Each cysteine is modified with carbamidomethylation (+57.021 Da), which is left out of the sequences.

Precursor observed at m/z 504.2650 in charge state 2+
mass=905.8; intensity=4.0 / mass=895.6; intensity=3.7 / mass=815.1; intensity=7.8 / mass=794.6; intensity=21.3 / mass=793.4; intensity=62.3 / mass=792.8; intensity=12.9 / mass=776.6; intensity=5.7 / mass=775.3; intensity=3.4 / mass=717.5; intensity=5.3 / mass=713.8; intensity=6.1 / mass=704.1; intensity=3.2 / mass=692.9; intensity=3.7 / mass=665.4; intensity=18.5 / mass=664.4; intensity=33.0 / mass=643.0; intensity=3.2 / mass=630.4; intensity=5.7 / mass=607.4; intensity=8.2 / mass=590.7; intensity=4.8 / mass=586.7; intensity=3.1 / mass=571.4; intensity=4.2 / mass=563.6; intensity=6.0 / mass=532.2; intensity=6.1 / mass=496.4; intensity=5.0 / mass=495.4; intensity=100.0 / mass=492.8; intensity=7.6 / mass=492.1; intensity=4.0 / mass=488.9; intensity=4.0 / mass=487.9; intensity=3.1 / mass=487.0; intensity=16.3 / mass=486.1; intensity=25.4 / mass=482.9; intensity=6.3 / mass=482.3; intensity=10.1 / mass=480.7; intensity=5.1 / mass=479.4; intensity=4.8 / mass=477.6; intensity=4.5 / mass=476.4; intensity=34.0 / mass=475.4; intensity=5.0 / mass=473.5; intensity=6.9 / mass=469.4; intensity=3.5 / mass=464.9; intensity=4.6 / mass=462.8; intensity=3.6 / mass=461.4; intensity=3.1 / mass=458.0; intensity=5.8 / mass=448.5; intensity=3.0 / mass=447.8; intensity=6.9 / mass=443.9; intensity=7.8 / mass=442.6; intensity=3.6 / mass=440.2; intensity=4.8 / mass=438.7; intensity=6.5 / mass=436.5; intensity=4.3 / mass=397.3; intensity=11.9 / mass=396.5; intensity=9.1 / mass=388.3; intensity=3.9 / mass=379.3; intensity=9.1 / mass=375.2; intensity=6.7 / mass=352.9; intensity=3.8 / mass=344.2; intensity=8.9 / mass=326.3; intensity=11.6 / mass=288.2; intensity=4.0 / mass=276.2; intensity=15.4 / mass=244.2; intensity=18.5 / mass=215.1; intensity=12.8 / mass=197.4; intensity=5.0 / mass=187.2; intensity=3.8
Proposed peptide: LTEGMTVTR
Reliability: almost certain, 99%
Formula: C41H74N12O15S; Measured neutral mass: 1006.515 Da; Residues whose order the peaks leave open: T8-R9
Assignments: y2 at 276.2; y3 at 375.2; y4 at 476.4; y5 at 607.4; y6 at 664.4; y7 at 793.4; y7++ at 397.3; y8++ at 447.8; b2 at 215.1; b3 at 344.2; b3-H2O at 326.3; a2 at 187.2; prec-H2O++ at 495.4; y6 iso1 at 665.4; y7 iso1 at 794.6

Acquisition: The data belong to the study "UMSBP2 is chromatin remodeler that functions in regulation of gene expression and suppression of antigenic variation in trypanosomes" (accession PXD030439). The sample was taken from Trypanosoma brucei. Experimental condition: material: cell lysate; treatment: affinity pull-down with TbUMSBP2 bait; extract: high-salt eluate, SDS-PAGE gel band, tryptic digest. The digestion used trypsin. The measurements used LTQ Orbitrap as the mass spectrometer and CID for fragmentation. MS2 resolution: low (0.5 m/z tolerance).